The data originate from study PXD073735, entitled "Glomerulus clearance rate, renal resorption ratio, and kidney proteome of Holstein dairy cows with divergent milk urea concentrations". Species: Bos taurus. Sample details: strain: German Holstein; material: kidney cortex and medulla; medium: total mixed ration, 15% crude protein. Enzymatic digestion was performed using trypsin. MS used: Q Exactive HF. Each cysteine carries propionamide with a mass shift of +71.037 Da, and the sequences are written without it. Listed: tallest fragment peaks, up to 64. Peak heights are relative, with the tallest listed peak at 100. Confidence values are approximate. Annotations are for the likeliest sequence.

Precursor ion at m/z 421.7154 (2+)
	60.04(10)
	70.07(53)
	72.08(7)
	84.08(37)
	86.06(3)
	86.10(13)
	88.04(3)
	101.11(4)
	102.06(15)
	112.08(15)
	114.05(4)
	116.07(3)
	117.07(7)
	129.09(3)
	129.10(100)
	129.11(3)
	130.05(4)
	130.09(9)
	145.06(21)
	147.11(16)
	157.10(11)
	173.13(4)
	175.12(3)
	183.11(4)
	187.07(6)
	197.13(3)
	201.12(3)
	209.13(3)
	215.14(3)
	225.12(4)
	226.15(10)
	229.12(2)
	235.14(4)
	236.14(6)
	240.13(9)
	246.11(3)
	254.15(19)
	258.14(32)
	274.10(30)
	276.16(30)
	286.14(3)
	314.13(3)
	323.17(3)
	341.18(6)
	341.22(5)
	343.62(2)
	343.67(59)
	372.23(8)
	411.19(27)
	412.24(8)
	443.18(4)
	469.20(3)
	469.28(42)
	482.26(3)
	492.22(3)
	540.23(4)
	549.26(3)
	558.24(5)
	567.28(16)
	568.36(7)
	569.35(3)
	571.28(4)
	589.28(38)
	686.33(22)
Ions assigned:
  147.11 y1 +K
  276.16 y2 +E
  492.22 y4 +TD
  589.28 y5 +P
  686.33 y6 +P
  343.67 y6(2+)
  157.10 b1 +[+27.9949]-K
  254.15 b2 +P
  567.28 b5 +PTD
  130.09 y1-NH3
  258.14 y2-H2O
  571.28 y5-H2O
  286.14 y5-H2O(2+)
  236.14 b2-H2O
  549.26 b5-H2O
  129.10 a1
  226.15 a2
  314.13 int(PTD)
  411.19 int(PPTD)
  443.18 int(PTDE)
  540.23 int(PPTDE)
  70.07 imm P
  84.08 imm K-NH3
  88.04 imm D
  101.11 imm K
  102.06 imm E
Possible peptides: {"[+27.9949]-KPPTDEK": "very likely"}
Theoretical neutral mass: 841.4181 Da | Precursor mass error: -2.3 ppm | Matched intensity: 66% | Protein match: Glutathione S-transferase A1 (GSTA1, Q28035) | Residues: 205-211 | Species: Bos taurus